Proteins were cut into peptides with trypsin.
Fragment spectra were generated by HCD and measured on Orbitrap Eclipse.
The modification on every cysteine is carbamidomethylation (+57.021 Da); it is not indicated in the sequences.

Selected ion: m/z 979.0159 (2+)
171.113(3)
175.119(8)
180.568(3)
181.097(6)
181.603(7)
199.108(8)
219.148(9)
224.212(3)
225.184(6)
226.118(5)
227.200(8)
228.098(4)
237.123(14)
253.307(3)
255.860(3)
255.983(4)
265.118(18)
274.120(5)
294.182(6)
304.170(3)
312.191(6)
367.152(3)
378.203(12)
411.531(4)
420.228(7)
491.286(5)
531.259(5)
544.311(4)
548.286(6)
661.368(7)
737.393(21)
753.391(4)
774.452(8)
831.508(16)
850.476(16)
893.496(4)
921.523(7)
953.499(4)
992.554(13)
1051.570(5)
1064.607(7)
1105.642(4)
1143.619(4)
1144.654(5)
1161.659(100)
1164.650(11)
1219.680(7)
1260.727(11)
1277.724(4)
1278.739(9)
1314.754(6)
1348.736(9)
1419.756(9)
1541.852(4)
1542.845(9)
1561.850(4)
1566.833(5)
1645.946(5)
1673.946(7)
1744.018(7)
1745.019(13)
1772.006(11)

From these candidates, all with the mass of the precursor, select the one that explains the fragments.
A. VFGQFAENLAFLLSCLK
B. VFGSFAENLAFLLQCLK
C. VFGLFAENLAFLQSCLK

B
Matches (b and y ions) = 3 for A, 12 for B and 2 for C.

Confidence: firm, 99%
Peak annotations: {"y3": 420.228, "y4": 548.286, "y5": 661.368, "y6": 774.452, "y7": 921.523, "y8": 992.554, "y9": 1105.642, "y10": 1219.680, "y11": 1348.736, "y12": 1419.756, "y13": 1566.833, "b3": 304.170, "y4-NH3": 531.259, "a2": 219.148}